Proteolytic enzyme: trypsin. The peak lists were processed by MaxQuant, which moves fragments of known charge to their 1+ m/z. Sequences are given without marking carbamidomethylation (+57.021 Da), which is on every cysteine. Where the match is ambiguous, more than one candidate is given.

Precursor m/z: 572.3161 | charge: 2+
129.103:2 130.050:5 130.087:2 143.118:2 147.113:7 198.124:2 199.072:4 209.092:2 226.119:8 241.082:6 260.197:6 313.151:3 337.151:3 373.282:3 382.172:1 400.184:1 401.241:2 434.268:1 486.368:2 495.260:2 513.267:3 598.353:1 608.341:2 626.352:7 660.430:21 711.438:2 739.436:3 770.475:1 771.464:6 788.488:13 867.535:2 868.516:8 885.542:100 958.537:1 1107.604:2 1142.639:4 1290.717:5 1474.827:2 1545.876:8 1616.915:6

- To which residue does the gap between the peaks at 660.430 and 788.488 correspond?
  Here the gap is 128.058, a match for glutamine (Q) with its residue mass of 128.059.

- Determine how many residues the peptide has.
  It has 10 residues.

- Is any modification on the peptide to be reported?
  Yes: acetylation on the N-terminus.

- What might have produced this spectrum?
  [+42.0106]-SEPQSSLLLK
Posterior probability: 99%
Lower-ranked matches: n/a

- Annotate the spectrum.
  y1-H2O	129.103
b1	130.050
y1-NH3	130.087
y1	147.113
internal-PQ-CO	198.124
internal-PQ	226.119
b2-H2O	241.082
y2	260.197
internal-PQS	313.151
y3	373.282
internal-PQSS	400.184
internal-SSLL	401.241
y8-H2O(2+)	434.268
y4	486.368
internal-PQSSL	513.267
internal-PQSSLL	626.352
y6	660.430
y7-H2O	770.475
y7-NH3	771.464
y7	788.488
y8-H2O	867.535
y8-NH3	868.516
y8	885.542

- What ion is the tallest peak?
  m/z 885.542 = y8; the last 8 residues (PQSSLLLK), charge 1+.